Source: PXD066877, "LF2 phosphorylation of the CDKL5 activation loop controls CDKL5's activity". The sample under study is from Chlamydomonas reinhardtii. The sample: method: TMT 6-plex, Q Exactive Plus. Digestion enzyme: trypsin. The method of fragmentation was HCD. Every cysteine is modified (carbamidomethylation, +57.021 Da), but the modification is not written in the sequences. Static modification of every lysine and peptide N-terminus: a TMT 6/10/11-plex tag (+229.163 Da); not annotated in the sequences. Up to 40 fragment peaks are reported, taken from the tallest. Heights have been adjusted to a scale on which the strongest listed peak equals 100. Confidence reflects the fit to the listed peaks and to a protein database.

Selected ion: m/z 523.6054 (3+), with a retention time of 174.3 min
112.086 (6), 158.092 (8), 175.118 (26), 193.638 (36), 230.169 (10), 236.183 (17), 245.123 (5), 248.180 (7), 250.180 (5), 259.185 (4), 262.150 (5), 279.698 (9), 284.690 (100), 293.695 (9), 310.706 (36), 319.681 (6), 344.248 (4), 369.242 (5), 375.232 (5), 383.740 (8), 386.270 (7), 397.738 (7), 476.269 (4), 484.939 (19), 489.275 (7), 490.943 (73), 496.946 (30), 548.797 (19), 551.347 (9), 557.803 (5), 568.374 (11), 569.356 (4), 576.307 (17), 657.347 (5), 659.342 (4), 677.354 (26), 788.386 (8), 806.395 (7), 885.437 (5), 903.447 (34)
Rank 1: RLS(+79.97)PETSNLSR
Reliability: 0.99
Molecular formula: C59[13C]4H111N19[15N]O24P
Theoretical neutral mass: 1567.7922 Da
Backbone bonds with an ion: 10 of 10
Taxon: Chlamydomonas reinhardtii
Peak annotations: y1 175.118; y2 262.150; y3 375.232; y4 489.275; y5 576.307; y6 677.354; y7 806.395; y8 903.447; b1 386.270; b1++ 193.638; b2++ 250.180; y1-NH3 158.092; y2-NH3 245.123; y6-H2O 659.342; y7-H2O 788.386; y8-H2O 885.437; b3-H3PO4 568.374; b3-H3PO4++ 284.690; b5-H3PO4++ 397.738; b8-H3PO4++ 548.797; p-H3PO4+++ 490.943; imm. R-NH3 112.086; cleaved tag 230.169